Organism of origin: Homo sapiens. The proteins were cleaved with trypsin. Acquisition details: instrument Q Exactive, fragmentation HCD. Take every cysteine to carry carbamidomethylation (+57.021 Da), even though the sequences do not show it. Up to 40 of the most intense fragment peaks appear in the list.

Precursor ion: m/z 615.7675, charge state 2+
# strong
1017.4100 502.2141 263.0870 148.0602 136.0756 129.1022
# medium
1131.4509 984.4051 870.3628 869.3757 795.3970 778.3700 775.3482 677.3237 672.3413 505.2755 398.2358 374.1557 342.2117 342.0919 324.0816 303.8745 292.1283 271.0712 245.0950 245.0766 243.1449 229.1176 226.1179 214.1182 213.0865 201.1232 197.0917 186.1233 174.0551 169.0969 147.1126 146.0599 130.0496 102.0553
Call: VNKYGDTW(kyn)DE
Posterior probability: 0.90
Modifications: oxidation to kynurenine on W8
Precursor mass error: +0.3 ppm
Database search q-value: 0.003
From protein: OCIA domain-containing protein 1 (OCIAD1, Q9NX40)
Position in protein: 236-245
Organism: Homo sapiens
Measured neutral mass: 1229.520 Da
Residues whose order the peaks leave open: G5-D6
Fragment matches:
102.0553	imm. E
130.0496	y(1)-H2O
136.0756	imm. Y
148.0602	y(1)
186.1233	a(2)
197.0917	b(2)-NH3
214.1182	b(2)
243.1449	int. NK
245.0766	y(2)-H2O
263.0870	y(2)
292.1283	int. TW(kyn)
342.2117	b(3)
505.2755	b(4)
677.3237	b(6)
778.3700	b(7)
1017.4100	y(8)
1131.4509	y(9)